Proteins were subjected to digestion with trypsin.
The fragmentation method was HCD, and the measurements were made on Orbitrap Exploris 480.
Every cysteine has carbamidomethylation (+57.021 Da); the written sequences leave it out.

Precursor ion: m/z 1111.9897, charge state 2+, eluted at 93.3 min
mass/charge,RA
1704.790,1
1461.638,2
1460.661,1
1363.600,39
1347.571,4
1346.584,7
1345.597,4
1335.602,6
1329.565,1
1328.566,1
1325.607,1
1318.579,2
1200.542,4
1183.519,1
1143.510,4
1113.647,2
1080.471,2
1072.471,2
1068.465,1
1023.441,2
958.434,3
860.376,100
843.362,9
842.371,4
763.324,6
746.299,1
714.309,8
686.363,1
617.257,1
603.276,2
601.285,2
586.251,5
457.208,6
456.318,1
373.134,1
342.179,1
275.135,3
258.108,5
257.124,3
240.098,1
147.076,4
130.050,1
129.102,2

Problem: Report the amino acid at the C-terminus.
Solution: Glutamine, symbol Q.

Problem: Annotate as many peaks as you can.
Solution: [(130.050, "y1-NH3"), (147.076, "y1"), (257.124, "y2-H2O"), (258.108, "y2-NH3"), (275.135, "y2"), (342.179, "internal PPF"), (373.134, "internal DEQ"), (457.208, "internal PPFD"), (586.251, "internal PPFDE"), (601.285, "b5"), (617.257, "internal PFDEQ"), (714.309, "internal PPFDEQ"), (746.299, "y6-NH3"), (763.324, "y6"), (842.371, "y7-H2O"), (843.362, "y7-NH3"), (860.376, "y7"), (958.434, "b8"), (1023.441, "y8"), (1072.471, "b9"), (1080.471, "y9"), (1143.510, "b10"), (1183.519, "b11-NH3"), (1200.542, "b11"), (1335.602, "a12"), (1345.597, "b12-H2O"), (1346.584, "b12-NH3"), (1363.600, "b12"), (1460.661, "b13"), (1704.790, "b15")]

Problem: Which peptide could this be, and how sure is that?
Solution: {"KIDEDIEDNAGYPPFDEQQ": 0.99}

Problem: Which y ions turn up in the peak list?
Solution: y1, y2, y6, y7, y8 and y9.